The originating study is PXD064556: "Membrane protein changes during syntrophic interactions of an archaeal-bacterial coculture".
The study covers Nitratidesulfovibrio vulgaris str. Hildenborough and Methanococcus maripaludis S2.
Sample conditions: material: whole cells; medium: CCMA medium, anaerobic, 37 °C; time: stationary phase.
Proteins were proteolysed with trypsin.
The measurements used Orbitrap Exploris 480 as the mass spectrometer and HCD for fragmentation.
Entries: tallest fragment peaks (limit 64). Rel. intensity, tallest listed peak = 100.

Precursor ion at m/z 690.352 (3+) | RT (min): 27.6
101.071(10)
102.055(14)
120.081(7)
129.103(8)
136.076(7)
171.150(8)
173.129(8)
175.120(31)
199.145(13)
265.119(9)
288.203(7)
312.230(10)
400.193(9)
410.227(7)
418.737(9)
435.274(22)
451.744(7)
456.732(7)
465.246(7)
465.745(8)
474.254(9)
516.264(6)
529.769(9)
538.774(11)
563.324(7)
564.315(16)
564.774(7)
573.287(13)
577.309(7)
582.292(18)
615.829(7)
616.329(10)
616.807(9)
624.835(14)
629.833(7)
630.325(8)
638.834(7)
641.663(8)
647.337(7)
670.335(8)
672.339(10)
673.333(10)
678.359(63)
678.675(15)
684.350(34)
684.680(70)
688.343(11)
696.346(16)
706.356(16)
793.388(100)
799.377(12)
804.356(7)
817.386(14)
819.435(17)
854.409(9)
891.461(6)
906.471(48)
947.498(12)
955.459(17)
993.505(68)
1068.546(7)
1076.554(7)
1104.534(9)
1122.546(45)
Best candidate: EYRKELQESLDNEFLR
Conf.: 0.99
Modified residues: none; Elemental formula: C90H141N25O31; Matched intensity: 75%; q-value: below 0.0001; From protein: Iron-sulfur cluster-binding protein (DVU_3033, Q726S3); Precursor neutral mass: 2068.034 Da; Stretches of unproven order: Y2-K4
Peaks accounted for:
101.071(10) immonium Q
102.055(14) a1
120.081(7) immonium F
129.103(8) ?
136.076(7) immonium Y
171.150(8) ?
173.129(8) ?
175.120(31) y1
199.145(13) ?
265.119(9) a2
288.203(7) y2
312.230(10) ?
400.193(9) ?
410.227(7) b6++
418.737(9) ?
435.274(22) y3
451.744(7) ?
456.732(7) ?
465.246(7) b7-H2O++
465.745(8) b7-H2O++ isotope
474.254(9) b7++
516.264(6) ?
529.769(9) b8-H2O++
538.774(11) b8++
563.324(7) ?
564.315(16) y4
564.774(7) ?
573.287(13) b9-H2O++
577.309(7) b4
582.292(18) b9++
615.829(7) ?
616.329(10) ?
616.807(9) y10-H2O++
624.835(14) ?
629.833(7) b10-H2O++
630.325(8) b10-NH3++
638.834(7) b10++
641.663(8) ?
647.337(7) y15+++
670.335(8) ?
672.339(10) ?
673.333(10) ?
678.359(63) y5
678.675(15) ?
684.350(34) p-H2O+++
684.680(70) p-NH3+++
688.343(11) b5-H2O
696.346(16) b11++
706.356(16) b5
793.388(100) y6
799.377(12) ?
804.356(7) ?
817.386(14) ?
819.435(17) b6
854.409(9) ?
891.461(6) ?
906.471(48) y7
947.498(12) b7
955.459(17) ?
993.505(68) y8
1068.546(7) ?
1076.554(7) ?
1104.534(9) y9-H2O
1122.546(45) y9
Likely also present: VVLLTSGM[Oxidation]PAFTK (2+, m/z 690.39): 199.145 is b2, 312.230 is b3, 563.324 is y5, 854.409 is y8, 955.459 is y9, 1068.546 is y10